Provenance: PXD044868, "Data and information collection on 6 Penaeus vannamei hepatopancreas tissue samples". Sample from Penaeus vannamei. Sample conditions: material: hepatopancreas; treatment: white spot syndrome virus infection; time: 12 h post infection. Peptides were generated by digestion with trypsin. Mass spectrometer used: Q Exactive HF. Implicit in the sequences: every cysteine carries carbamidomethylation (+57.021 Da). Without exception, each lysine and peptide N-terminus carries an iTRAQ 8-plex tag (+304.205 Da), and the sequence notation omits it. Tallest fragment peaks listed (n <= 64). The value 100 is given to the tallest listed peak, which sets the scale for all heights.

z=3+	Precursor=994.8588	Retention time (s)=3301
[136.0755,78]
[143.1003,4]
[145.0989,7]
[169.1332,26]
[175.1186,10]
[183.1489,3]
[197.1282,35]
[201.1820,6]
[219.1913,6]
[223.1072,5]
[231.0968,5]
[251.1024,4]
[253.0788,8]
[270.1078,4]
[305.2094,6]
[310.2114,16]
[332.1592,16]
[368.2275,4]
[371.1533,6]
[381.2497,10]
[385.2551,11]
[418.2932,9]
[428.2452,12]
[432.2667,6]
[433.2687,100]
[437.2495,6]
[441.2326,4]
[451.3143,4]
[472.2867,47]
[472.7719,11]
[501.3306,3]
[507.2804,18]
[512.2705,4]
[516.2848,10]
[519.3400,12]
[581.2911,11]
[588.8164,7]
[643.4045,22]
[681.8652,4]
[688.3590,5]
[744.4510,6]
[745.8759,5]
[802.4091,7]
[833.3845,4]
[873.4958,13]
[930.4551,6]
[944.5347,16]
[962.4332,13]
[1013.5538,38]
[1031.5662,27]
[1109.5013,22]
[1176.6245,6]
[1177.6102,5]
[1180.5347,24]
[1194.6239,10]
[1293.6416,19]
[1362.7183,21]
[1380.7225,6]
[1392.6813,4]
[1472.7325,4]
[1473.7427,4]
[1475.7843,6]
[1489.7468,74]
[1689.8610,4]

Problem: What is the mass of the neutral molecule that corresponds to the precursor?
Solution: It is 2981.555 Da, since (m/z − 1.00728) × 3 gives that value.

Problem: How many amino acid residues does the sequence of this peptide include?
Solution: 24 amino acid residues.

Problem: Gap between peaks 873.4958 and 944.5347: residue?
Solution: The gap amounts to 71.0389; the matching residue is alanine (A) at residue mass 71.0371.

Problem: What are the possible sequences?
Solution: QPITEASYVSIPVIAFCNTDSPLR
Assignment confidence: 0.99

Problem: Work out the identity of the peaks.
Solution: 175.1186 [y1]; 385.2551 [y3]; 472.2867 [y4]; 688.3590 [y6]; 802.4091 [y7]; 962.4332 [y8]; 1109.5013 [y9]; 1180.5347 [y10]; 1293.6416 [y11]; 1392.6813 [y12]; 1489.7468 [y13]; 1689.8610 [y15]; 433.2687 [b1]; 643.4045 [b3]; 744.4510 [b4]; 873.4958 [b5]; 944.5347 [b6]; 1031.5662 [b7]; 1194.6239 [b8]; 1380.7225 [b10]; 368.2275 [y3-NH3]; 1472.7325 [y13-NH3]; 1013.5538 [b7-H2O]; 1176.6245 [b8-H2O]; 1177.6102 [b8-NH3]; 1362.7183 [b10-H2O]; 1475.7843 [b11-H2O]; 169.1332 [PV-CO internal]; 197.1282 [PV internal]; 223.1072 [SY-CO internal]; 231.0968 [TE internal]; 251.1024 [SY internal]; 310.2114 [IPV internal]; 381.2497 [PVIA internal]; 441.2326 [PITE internal]; 512.2705 [PITEA internal]; 136.0755 [Y immonium]; 305.2094 [whole tag]; 1473.7427 [y13-NH3 M+1]

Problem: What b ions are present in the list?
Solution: b1, b3, b4, b5, b6, b7, b8 and b10.

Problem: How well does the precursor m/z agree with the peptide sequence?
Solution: The m/z calculates to 994.8564, so the error is +2.4 ppm.

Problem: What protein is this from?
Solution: Small ribosomal subunit protein uS2 (A0A345ZA00), residues 132 to 155 (not unique: other genes encoding it, 3).